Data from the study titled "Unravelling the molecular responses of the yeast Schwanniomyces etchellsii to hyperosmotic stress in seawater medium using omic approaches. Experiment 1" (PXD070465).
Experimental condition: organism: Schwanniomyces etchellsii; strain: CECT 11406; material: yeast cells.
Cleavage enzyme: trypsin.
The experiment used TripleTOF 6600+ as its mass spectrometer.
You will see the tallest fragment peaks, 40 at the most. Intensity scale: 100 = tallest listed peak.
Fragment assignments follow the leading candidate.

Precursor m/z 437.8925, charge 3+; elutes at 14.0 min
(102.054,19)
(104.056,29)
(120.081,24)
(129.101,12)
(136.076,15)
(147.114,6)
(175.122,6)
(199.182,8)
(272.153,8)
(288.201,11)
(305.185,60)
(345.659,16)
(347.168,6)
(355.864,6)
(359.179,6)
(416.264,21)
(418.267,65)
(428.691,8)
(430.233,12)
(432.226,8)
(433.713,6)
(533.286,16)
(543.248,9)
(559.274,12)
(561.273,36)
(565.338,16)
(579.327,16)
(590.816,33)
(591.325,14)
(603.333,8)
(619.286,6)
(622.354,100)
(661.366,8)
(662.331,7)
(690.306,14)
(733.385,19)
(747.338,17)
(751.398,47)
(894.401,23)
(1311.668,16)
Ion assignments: [(147.114, "y1 +K"), (305.185, "y3 +GT"), (418.267, "y4 +L"), (565.338, "y5 +F"), (622.354, "y6 +G"), (751.398, "y7 +E"), (590.816, "y11 2+"), (561.273, "b5"), (690.306, "b6 +E"), (345.659, "b6 2+"), (747.338, "b7 +G"), (894.401, "b8 +F"), (129.101, "y1-H2O"), (733.385, "y7-H2O"), (1311.668, "precursor"), (430.233, "KETA internal"), (102.054, "imm(E)"), (104.056, "imm(M)"), (120.081, "imm(F)")]
Best candidate: MKETAEGFLGTK (very strong)
Modifications: none; Elemental formula: C57H94N14O19S; Theoretical neutral mass: 1310.6540 Da; Error: +1.2 ppm; Precursor neutral mass: 1310.656 Da